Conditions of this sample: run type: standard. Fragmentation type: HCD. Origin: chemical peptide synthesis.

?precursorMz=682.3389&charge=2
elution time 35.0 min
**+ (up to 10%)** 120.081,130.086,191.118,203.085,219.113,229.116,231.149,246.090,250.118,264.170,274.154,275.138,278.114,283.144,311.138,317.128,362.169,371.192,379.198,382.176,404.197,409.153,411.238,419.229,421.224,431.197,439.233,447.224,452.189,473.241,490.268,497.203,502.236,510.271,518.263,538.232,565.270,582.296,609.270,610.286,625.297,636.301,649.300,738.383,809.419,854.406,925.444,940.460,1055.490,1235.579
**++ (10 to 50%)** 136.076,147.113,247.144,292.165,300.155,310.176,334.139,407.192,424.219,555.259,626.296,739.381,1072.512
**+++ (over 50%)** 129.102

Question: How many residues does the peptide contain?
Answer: A total of 11 residues.

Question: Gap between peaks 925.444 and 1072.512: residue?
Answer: Here the gap is 147.068, a match for phenylalanine (F) with its residue mass of 147.068.

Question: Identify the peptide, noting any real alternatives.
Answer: KYFADLAMNYK (prob. 0.99)

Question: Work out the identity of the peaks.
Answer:
F immonium 120.08
y1-H2O 129.10
y1-NH3 130.09
Y immonium 136.08
y1 147.11
int(FA-CO) 191.12
int(AM) 203.09
int(FA) 219.11
int(DL) 229.12
int(MN) 246.09
int(NY-CO) 250.12
a2 264.17
b2-H2O 274.15
b2-NH3 275.14
int(NY) 278.11
int(YF-CO) 283.14
b2 292.17
int(ADL) 300.16
y2 310.18
int(YF) 311.14
int(AMN) 317.13
int(FAD) 334.14
int(ADLA) 371.19
int(YFA) 382.18
y3-NH3 407.19
int(MNY) 409.15
a3 411.24
b3-H2O 421.22
y3 424.22
int(DLAM) 431.20
b3 439.23
int(FADL) 447.22
int(YFAD) 497.20
b4 510.27
y4-NH3 538.23
y4 555.26
y5-NH3 609.27
b5 625.30
y5 626.30
b6 738.38
y6 739.38
b7 809.42
y7 854.41
y8 925.44
b8 940.46
y9-NH3 1055.49
y9 1072.51
y10 1235.58

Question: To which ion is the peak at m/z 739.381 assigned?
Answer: Ion: y6. m/z: 739.381. Corresponds to the last 6 residues (LAMNYK), charge 1+.